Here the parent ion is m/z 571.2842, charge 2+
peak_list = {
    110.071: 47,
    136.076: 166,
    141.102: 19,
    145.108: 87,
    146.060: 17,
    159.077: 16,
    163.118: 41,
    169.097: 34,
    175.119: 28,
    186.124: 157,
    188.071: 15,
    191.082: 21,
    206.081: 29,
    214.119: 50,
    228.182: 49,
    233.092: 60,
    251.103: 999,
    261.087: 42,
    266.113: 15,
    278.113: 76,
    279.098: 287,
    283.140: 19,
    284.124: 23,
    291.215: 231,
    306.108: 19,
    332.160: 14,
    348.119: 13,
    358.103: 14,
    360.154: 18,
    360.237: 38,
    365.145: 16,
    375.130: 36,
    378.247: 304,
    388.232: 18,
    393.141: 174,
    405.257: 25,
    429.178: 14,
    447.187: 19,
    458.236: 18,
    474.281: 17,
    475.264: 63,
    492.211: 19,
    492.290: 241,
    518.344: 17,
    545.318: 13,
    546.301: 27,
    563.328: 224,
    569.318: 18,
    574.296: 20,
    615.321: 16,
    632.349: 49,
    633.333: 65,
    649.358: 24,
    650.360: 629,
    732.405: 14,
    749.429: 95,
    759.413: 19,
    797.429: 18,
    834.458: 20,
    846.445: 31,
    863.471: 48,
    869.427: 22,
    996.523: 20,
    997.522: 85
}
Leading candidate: DYNVSANSK(itraq4)
Confidence: 0.99
Modifications: an iTRAQ 4-plex tag on K9 | Molecular formula: C45[13C]3H76N13[15N]O18 | Calculated monoisotopic mass: 1140.5533 Da | Precursor mass error: +0.5 ppm | Backbone bonds with an ion: 7 of 8 | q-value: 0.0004 | Organism: Mus musculus | Observed mass: 1140.554 Da
Explained peaks: 291.215 (y1), 378.247 (y2), 492.290 (y3), 563.328 (y4), 650.360 (y5), 749.429 (y6), 863.471 (y7), 279.098 (b2), 393.141 (b3), 492.211 (b4), 360.237 (y2-H2O), 474.281 (y3-H2O), 475.264 (y3-NH3), 545.318 (y4-H2O), 546.301 (y4-NH3), 632.349 (y5-H2O), 633.333 (y5-NH3), 732.405 (y6-NH3), 846.445 (y7-NH3), 261.087 (b2-H2O), 375.130 (b3-H2O), 251.103 (a2), 365.145 (a3), 159.077 (SA internal), 186.124 (NV-CO internal), 214.119 (NV internal), 278.113 (YN internal), 360.154 (SANS internal), 136.076 (immonium Y), 145.108 (cleaved tag)

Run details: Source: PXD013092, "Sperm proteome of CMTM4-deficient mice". Sample species: Mus musculus. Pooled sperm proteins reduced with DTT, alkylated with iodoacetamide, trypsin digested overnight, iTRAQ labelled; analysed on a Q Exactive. Experimental condition: material: sperm; itraq mix: Cmtm4 knockout and wild type. The sample was digested using trypsin. Analysis was carried out on Q Exactive.